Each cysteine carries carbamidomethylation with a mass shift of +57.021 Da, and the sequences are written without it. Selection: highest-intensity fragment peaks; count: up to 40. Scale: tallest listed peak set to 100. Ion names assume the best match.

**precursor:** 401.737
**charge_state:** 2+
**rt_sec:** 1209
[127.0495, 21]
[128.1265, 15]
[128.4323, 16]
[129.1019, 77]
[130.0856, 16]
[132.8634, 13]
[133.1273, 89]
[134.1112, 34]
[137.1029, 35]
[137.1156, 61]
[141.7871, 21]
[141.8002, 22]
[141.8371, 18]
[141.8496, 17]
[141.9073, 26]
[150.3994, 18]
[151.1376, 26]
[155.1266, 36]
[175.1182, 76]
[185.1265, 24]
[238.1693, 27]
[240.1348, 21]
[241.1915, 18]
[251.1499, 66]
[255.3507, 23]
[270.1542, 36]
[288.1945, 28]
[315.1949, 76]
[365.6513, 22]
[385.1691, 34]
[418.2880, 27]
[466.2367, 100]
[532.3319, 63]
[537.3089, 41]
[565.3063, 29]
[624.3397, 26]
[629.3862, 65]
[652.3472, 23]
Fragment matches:
y1+ +K[+4.0251]	151.1376
y2+ +S	238.1693
b4+	466.2367
b5+ +V	565.3063
b6+ +S	652.3472
y1-H2O+	133.1273
y1-NH3+	134.1112
a5+	537.3089
a6+	624.3397
Possible peptides: {"R[+6.0201]SSEVSK[+4.0251]": "highly likely"}
Modifications: a heavy SILAC label on R1 and a SILAC label on K7
Molecular formula: C25[13C]6H53[2H]4N11O13
Share of listed intensity explained: 28%
Bonds covered: 3 of 6
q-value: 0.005
Protein match: N-acylneuraminate cytidylyltransferase (CMAS, Q8NFW8)
Protein's organism: Homo sapiens
Observed mass: 801.459 Da

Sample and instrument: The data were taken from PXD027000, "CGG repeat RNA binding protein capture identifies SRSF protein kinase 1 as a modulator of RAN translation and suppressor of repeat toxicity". Sample source (organism): Homo sapiens. Sample conditions: strain: HEK293T; material: cells; extract: FLAG pull-down of PP7-tagged RNA. Peptides were produced with trypsin as the protease. Measured on Orbitrap Fusion (HCD).